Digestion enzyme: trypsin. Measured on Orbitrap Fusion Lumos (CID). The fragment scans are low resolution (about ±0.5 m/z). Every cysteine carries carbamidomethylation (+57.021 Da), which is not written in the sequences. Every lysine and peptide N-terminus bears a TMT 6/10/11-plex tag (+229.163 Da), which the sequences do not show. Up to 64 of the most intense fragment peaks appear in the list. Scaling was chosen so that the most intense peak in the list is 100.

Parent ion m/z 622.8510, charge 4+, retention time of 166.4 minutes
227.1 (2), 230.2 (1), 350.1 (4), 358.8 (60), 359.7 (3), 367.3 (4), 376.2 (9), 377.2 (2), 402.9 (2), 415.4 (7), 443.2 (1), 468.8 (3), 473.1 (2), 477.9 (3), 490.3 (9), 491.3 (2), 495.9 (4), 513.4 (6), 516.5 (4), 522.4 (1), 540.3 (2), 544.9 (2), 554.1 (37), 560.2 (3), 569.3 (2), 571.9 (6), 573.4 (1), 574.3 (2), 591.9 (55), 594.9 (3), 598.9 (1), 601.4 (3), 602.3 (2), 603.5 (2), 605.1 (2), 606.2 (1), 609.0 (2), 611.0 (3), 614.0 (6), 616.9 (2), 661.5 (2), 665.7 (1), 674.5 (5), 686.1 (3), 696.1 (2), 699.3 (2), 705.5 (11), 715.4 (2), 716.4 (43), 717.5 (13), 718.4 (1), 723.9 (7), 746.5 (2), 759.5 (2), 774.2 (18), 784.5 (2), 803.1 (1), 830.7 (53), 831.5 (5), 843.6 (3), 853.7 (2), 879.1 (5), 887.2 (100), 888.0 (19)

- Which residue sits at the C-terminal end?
  Residue: lysine (K).

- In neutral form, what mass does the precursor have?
  Evaluating 4 × (m/z − 1.00728) gives 2487.375 Da.

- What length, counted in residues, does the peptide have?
  Residue count: 15.

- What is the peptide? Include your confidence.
  1) ELKETEGWDILPENK, probability 0.99

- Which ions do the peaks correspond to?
  887.2: b11^2+; 358.8: y4^2+; 830.7: b10^2+ or y12^2+; 716.4: y4 or b8^2+; 774.2: b9^2+; 490.3: y2; 376.2: y1; 601.4: y3-18; 491.3: y2 isotope; 377.2: y1 isotope

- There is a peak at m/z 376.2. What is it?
  Assignment for m/z 376.2: y1, i.e. the last residue (K), charge 1+.

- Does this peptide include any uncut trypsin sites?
  1 missed: after K3.

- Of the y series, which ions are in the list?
  y1, y2 and y4.